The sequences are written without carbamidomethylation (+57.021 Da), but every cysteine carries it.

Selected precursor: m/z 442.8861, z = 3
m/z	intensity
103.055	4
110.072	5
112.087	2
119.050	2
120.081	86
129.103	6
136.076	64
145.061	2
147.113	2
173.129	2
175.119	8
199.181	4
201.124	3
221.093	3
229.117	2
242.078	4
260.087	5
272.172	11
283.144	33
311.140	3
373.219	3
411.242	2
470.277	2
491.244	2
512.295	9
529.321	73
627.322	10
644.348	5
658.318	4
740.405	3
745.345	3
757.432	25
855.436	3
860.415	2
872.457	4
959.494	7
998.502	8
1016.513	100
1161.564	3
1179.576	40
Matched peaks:
| m/z | ion |
|---|---|
| 1016.513 | y(9) |
| 120.081 | immonium F |
| 529.321 | y(4) |
| 136.076 | immonium Y |
| 1179.576 | y(10) |
| 283.144 | a(2) |
| 757.432 | y(6) |
| 272.172 | y(2) |
| 627.322 | y(5)-NH3 |
| 512.295 | y(4)-NH3 |
| 998.502 | y(9)-H2O |
| 175.119 | y(1) |
| 959.494 | y(8) |
| 644.348 | y(5) |
| 260.087 | GSD internal |
| 242.078 | GSD-H2O internal |
| 872.457 | y(7) |
| 201.124 | DL-CO internal |
| 740.405 | y(6)-NH3 |
| 1161.564 | y(10)-H2O |
| 855.436 | y(7)-NH3 |
| 311.140 | b(2) |
| 221.093 | YG internal |
| 112.087 | immonium R-NH3 |
| 411.242 | y(3)-NH3 |
| 229.117 | DL internal |
| 145.061 | GS internal |
Candidate sequences:
* FYGSDLDTRPR: 0.99
Mods: none | Elemental formula: C58H87N17O19 | Precursor error: +0.0 ppm | Matched intensity: 93% | Residues the ladder does not order: T8-R9

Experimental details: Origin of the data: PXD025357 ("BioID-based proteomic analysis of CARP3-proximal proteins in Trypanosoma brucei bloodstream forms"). The sample was prepared from Trypanosoma brucei. Sample conditions: material: cells; time: bloodstream form. Enzyme used for proteolysis: trypsin. Tandem mass spectra were obtained on Q Exactive. The software merged each recognised isotope cluster into one peak at charge 1.